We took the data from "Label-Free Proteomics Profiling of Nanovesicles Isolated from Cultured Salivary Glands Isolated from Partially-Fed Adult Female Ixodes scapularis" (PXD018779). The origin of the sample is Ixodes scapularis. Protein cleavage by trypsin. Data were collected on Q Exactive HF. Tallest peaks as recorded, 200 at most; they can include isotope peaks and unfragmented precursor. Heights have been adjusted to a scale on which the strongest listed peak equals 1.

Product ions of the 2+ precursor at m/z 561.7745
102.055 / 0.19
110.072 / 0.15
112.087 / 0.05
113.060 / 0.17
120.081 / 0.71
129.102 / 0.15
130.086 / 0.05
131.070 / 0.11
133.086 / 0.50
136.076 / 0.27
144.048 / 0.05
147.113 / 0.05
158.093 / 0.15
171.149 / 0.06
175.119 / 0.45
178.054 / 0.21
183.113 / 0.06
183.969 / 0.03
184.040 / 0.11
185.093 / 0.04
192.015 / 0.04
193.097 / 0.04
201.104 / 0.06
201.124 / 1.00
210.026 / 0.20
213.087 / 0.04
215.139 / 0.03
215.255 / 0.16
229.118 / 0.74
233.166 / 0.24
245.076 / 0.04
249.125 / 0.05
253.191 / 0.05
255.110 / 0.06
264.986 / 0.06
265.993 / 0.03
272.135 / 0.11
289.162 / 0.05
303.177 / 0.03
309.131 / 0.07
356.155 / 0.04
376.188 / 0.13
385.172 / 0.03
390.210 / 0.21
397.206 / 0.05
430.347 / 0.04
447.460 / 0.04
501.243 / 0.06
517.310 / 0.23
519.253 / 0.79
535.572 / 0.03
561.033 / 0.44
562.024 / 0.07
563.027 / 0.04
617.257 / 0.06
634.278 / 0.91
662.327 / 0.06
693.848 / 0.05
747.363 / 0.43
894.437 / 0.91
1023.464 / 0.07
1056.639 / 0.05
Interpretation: VEFLDETNR
Confidence: very high, 99%
Elemental formula: C48H75N13O18 | Precursor mass error: -0.8 ppm | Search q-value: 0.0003 | Protein match: Small ribosomal subunit protein eS28 (A0A4D5RWU7) | Position in protein: 32-40 | Protein's organism: Ixodes scapularis | Measured neutral mass: 1121.534 Da | Order taken from the database: V1-E2
Marked peaks: 175.119 is y1 | 289.162 is y2 | 390.210 is y3 | 519.253 is y4 | 634.278 is y5 | 747.363 is y6 | 894.437 is y7 | 229.118 is b2 | 376.188 is b3 | 158.093 is y1-NH3 | 272.135 is y2-NH3 | 501.243 is y4-H2O | 617.257 is y5-NH3 | 309.131 is y5-NH3++ | 201.124 is a2 | 245.076 is internal DE | 102.055 is imm(E) | 112.087 is imm(R-NH3) | 120.081 is imm(F)